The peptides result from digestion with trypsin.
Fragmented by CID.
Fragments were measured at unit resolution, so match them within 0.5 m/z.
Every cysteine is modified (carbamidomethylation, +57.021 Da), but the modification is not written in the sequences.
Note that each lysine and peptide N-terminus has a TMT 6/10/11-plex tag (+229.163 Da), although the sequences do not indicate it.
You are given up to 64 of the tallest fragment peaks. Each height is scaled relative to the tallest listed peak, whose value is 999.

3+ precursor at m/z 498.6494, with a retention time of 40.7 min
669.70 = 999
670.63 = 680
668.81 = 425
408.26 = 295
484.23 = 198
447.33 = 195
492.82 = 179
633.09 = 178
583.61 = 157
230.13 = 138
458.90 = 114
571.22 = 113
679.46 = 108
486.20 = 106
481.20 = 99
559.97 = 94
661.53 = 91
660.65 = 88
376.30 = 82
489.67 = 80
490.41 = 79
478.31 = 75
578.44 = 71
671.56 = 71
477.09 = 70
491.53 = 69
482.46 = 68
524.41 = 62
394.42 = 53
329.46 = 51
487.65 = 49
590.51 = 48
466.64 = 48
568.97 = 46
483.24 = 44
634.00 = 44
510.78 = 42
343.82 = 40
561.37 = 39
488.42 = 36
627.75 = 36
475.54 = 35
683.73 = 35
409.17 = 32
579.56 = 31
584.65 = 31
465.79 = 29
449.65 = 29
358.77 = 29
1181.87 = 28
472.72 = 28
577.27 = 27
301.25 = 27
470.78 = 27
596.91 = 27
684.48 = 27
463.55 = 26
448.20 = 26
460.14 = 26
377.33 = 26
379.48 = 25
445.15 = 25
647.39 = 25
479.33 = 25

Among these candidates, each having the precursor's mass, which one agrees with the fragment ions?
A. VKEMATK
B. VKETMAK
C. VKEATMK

The peptide is VKETMAK (B).

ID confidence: near certain
Fragment matches:
301.25: a1
329.46: b1
376.30: y1
377.33: y1 isotope
408.26: b3 2+
447.33: y2
448.20: y2 isotope
458.90: b4 2+
492.82: parent-H2O 3+
524.41: b5 2+
559.97: b6 2+
561.37: y3-NH3
578.44: y3
579.56: y3 isotope
583.61: y6 2+
669.70: b2-NH3
679.46: y4